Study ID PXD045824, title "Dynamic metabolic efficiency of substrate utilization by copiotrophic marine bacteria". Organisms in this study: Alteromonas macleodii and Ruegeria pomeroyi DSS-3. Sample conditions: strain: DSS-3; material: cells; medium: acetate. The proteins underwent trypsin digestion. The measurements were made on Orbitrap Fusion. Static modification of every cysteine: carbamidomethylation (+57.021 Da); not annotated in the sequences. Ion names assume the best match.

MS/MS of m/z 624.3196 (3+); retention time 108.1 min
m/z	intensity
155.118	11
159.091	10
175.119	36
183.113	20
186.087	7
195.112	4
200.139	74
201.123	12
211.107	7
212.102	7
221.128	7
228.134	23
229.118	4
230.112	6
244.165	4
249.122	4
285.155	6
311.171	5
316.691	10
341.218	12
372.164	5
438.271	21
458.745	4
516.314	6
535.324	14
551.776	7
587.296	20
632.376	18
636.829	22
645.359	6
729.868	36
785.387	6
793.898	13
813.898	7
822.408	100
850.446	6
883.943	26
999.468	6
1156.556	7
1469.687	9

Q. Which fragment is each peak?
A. 159.091 is imm(W) | 175.119 is y1+ | 186.087 is int(GQ) | 200.139 is a2+ | 201.123 is int(LD-CO) | 211.107 is b2-NH3+ | 228.134 is b2+ | 229.118 is int(LD) | 285.155 is b3+ | 372.164 is int(GQW) | 458.745 is y7++ | 516.314 is y4+ | 551.776 is y9++ | 587.296 is y10++ | 636.829 is y11++ | 645.359 is y5+ | 729.868 is y12++ | 785.387 is y13-NH3++ | 793.898 is y13++ | 813.898 is y14-NH3++ | 822.408 is y14++ | 1156.556 is y10-NH3+

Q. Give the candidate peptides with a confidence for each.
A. NLGQWVAGERDEILDR - almost certain, 99%

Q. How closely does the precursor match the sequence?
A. Expected m/z 624.3184; deviation +1.9 ppm.

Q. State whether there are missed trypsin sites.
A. Cleavage was missed after R10, for a total of 1.

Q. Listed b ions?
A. b2 and b3.